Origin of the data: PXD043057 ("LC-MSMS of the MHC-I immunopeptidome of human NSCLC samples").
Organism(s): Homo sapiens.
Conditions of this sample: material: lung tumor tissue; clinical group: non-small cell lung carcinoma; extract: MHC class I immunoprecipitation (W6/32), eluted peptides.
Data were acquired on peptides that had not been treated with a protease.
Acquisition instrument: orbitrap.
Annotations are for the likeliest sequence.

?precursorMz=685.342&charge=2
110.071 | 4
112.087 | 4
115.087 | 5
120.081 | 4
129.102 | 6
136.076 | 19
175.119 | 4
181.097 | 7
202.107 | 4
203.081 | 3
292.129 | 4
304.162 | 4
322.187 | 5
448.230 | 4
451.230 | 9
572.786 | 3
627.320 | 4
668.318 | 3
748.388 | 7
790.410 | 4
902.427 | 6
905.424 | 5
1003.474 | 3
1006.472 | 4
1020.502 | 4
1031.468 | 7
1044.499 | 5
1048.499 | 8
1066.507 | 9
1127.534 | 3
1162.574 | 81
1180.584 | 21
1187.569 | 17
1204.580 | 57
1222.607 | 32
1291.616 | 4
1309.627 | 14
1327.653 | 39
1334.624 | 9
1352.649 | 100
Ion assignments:
mz,ion
112.09,imm R-NH3
120.08,imm F
136.08,imm Y
292.13,b2
322.19,y2
448.23,b3
451.23,y3
790.41,b5
902.43,b6-NH3
905.42,y6-NH3
1020.50,a7
1031.47,b7-NH3
1048.50,b7
1187.57,b8-NH3
Candidate: YQRWREERF
Chance of being right: 99%
Modifications: none
Cleavages seen: 5 of 8
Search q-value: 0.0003
Measured neutral mass: 1368.669 Da
Order not fixed by the main ion series: Y1-Q2, W4-R5, R8-F9